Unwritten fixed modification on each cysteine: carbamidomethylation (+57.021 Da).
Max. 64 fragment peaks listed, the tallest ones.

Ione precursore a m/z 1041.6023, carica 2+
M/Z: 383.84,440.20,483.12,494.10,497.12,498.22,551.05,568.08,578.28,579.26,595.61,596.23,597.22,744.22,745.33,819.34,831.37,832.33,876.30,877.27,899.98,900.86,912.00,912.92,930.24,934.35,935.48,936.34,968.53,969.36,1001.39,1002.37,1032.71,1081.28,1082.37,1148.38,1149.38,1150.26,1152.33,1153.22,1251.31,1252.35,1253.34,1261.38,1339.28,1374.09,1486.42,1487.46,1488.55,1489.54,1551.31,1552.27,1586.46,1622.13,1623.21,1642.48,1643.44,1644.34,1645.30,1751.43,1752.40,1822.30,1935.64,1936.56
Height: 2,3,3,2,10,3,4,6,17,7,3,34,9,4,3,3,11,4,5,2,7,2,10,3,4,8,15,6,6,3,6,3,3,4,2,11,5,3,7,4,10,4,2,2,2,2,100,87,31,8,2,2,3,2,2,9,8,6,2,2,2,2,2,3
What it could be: {"IVAGVGVPQIFAVSNVAEALK": "99%"}
Elemental formula: C96H160N24O27
Precursor mass error: +0.8 ppm
Matched intensity: 74%
Bond coverage: 11 of 20
Observed mass: 2081.190 Da
Marked peaks:
| m/z | ion |
|---|---|
| 440.20 | b5 |
| 497.12 | b6 |
| 498.22 | b6 isotope |
| 568.08 | a7 |
| 578.28 | b7-H2O |
| 579.26 | b7-H2O isotope |
| 596.23 | b7 |
| 597.22 | b7 isotope |
| 744.22 | y7 |
| 745.33 | y7 isotope |
| 831.37 | y8 |
| 832.33 | y8 isotope |
| 899.98 | y18++ |
| 930.24 | y9 |
| 934.35 | b10 |
| 935.48 | y19++ |
| 1001.39 | y10 |
| 1002.37 | y10 isotope |
| 1081.28 | b11 |
| 1082.37 | b11 isotope |
| 1148.38 | y11 |
| 1149.38 | y11 isotope |
| 1152.33 | b12 |
| 1153.22 | b12 isotope |
| 1251.31 | b13 |
| 1252.35 | b13 isotope |
| 1261.38 | y12 |
| 1486.42 | y14 |
| 1487.46 | y14 isotope |
| 1642.48 | y16 |
| 1643.44 | y16 isotope |

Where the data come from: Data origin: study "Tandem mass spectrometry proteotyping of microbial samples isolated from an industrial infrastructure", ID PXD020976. Enzyme used for proteolysis: trypsin. The mass spectrometer was LTQ Orbitrap. Fragment masses are of low resolution, good to about 0.5 m/z.